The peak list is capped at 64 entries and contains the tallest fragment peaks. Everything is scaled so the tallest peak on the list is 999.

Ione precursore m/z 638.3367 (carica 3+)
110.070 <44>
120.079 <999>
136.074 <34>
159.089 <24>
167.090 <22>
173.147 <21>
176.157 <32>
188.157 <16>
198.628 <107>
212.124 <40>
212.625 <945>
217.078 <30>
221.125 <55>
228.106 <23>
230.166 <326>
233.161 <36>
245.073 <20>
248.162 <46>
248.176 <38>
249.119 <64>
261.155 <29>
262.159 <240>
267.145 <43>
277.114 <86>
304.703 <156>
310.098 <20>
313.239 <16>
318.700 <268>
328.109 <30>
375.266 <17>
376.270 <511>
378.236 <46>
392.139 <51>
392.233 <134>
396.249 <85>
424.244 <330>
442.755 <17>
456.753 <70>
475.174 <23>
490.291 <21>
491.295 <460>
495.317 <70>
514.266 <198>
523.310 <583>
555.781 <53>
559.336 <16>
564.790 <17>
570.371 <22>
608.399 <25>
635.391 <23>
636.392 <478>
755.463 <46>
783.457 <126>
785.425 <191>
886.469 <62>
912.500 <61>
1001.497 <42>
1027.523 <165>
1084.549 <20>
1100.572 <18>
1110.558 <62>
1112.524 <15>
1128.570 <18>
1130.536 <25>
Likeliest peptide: (tmt)-H(cam)VLFEDTFFDK(tmt) - highly likely, 90%
Modifications: a TMT 6/10/11-plex tag on the N-terminus, carbamidomethylation on H1 and a TMT 6/10/11-plex tag on K11 | Mass error: -13.3 ppm | Intensity explained: 89% | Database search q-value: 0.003 | Protein match: Synaptic vesicle glycoprotein 2B (Sv2b, Q8BG39) | Neutral mass: 1911.988 Da | Order taken from the database: none
Identified fragments: 376.270 -> y_1 | 491.295 -> y_2 | 785.425 -> y_4 | 886.469 -> y_5 | 1001.497 -> y_6 | 1130.536 -> y_7 | 424.244 -> b_1 | 212.625 -> b_1++ | 523.310 -> b_2 | 262.159 -> b_2++ | 636.392 -> b_3 | 318.700 -> b_3++ | 783.457 -> b_4 | 392.233 -> b_4++ | 912.500 -> b_5 | 456.753 -> b_5++ | 1027.523 -> b_6 | 514.266 -> b_6++ | 1128.570 -> b_7 | 564.790 -> b_7++ | 1112.524 -> y_7-H2O | 1110.558 -> b_7-H2O | 555.781 -> b_7-H2O++ | 396.249 -> a_1 | 495.317 -> a_2 | 608.399 -> a_3 | 755.463 -> a_4 | 1100.572 -> a_7 | 217.078 -> int(DT) | 221.125 -> int(TF-CO) | 233.161 -> int(LF-CO) | 245.073 -> int(ED) | 249.119 -> int(TF) | 261.155 -> int(LF) | 277.114 -> int(FE) | 392.139 -> int(FED) | 110.070 -> Imm-H | 120.079 -> Imm-F | 230.166 -> whole tag

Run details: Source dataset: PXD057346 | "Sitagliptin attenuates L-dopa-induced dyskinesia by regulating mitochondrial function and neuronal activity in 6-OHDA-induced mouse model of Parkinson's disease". Origin (species): Mus musculus. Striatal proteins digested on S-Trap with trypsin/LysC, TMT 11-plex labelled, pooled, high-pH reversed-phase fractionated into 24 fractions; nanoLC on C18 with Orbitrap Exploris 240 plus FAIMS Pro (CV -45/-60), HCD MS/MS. Conditions of this sample: run type: fraction series; material: striatum; mixed conditions: vehicle + L-dopa and sitagliptin + L-dopa; fraction: fraction 03. Digestion of the proteins employed trypsin. MS2 spectra: HCD, acquired on Orbitrap Exploris 240.